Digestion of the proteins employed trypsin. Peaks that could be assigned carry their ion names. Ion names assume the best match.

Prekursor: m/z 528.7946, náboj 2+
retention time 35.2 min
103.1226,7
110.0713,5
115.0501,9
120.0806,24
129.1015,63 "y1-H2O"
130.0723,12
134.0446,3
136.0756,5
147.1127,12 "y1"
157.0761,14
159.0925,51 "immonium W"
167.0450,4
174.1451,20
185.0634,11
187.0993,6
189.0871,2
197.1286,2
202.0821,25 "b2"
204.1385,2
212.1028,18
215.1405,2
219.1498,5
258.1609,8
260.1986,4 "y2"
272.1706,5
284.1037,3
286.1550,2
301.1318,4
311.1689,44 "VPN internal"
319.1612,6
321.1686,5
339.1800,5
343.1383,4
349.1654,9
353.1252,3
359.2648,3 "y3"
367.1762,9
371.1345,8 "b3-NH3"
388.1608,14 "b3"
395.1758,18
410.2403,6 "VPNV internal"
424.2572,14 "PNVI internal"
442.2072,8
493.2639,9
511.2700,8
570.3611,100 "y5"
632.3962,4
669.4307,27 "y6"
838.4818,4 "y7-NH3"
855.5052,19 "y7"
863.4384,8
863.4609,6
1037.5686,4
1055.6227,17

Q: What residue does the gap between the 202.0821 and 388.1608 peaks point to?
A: That is a gap of 186.0787, so it matches tryptophan (W) (residue mass 186.0793).

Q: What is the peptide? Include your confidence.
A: SNWVPNVIK, high

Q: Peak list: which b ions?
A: b2 and b3.